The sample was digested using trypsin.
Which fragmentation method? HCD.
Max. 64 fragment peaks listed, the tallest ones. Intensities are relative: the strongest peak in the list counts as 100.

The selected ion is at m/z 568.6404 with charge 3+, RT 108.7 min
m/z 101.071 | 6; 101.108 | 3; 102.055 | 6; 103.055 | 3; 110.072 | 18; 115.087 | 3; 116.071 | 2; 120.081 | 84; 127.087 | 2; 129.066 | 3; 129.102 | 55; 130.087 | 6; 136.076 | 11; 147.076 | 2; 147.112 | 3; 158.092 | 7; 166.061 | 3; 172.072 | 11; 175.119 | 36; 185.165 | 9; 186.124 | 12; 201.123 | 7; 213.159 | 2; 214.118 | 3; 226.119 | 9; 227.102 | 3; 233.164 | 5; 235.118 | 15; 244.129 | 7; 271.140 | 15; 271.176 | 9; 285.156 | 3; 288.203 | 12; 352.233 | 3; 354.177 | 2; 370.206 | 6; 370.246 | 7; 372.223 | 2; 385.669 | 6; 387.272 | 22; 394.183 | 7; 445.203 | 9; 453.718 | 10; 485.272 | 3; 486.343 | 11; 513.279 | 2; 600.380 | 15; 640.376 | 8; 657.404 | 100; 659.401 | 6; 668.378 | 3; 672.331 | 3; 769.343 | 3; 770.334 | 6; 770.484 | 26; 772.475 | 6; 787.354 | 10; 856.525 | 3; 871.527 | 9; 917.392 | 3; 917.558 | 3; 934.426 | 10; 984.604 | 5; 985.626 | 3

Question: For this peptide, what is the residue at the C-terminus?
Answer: R, that is, arginine.

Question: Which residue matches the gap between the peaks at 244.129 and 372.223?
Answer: The gap equals 128.094 and corresponds to lysine (K), which has a residue mass of 128.095.

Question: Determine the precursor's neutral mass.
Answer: 1702.899 Da = 3 × (m/z − 1.00728).

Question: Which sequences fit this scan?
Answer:
* KDKGQDDFLGNVVLR	confident, 99%

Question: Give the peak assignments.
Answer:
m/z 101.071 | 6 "imm(Q)"; 101.108 | 3 "a1"; 102.055 | 6 "unknown"; 103.055 | 3 "unknown"; 110.072 | 18 "unknown"; 115.087 | 3 "unknown"; 116.071 | 2 "unknown"; 120.081 | 84 "imm(F)"; 127.087 | 2 "unknown"; 129.066 | 3 "unknown"; 129.102 | 55 "unknown"; 130.087 | 6 "unknown"; 136.076 | 11 "unknown"; 147.076 | 2 "unknown"; 147.112 | 3 "unknown"; 158.092 | 7 "y1-NH3"; 166.061 | 3 "unknown"; 172.072 | 11 "int(GN)"; 175.119 | 36 "y1"; 185.165 | 9 "int(VL-CO)"; 186.124 | 12 "int(KG)"; 201.123 | 7 "unknown"; 213.159 | 2 "int(VL)"; 214.118 | 3 "int(NV)"; 226.119 | 9 "b2-H2O"; 227.102 | 3 "b2-NH3"; 233.164 | 5 "unknown"; 235.118 | 15 "unknown"; 244.129 | 7 "b2"; 271.140 | 15 "int(GNV)"; 271.176 | 9 "y2-NH3"; 285.156 | 3 "int(LGN)"; 288.203 | 12 "y2"; 352.233 | 3 "unknown"; 354.177 | 2 "unknown"; 370.206 | 6 "int(GNVV)"; 370.246 | 7 "y3-NH3"; 372.223 | 2 "b3"; 385.669 | 6 "b7-NH3(2+)"; 387.272 | 22 "y3"; 394.183 | 7 "b7(2+)"; 445.203 | 9 "unknown"; 453.718 | 10 "unknown"; 485.272 | 3 "unknown"; 486.343 | 11 "y4"; 513.279 | 2 "unknown"; 600.380 | 15 "y5"; 640.376 | 8 "y6-NH3"; 657.404 | 100 "y6"; 659.401 | 6 "unknown"; 668.378 | 3 "unknown"; 672.331 | 3 "b6"; 769.343 | 3 "b7-H2O"; 770.334 | 6 "b7-NH3"; 770.484 | 26 "y7"; 772.475 | 6 "unknown"; 787.354 | 10 "b7"; 856.525 | 3 "unknown"; 871.527 | 9 "unknown"; 917.392 | 3 "b8-NH3"; 917.558 | 3 "y8"; 934.426 | 10 "b8"; 984.604 | 5 "unknown"; 985.626 | 3 "unknown"

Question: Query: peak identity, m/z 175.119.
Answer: The signal at m/z 175.119 corresponds to y1, namely the last residue (R), charge 1+.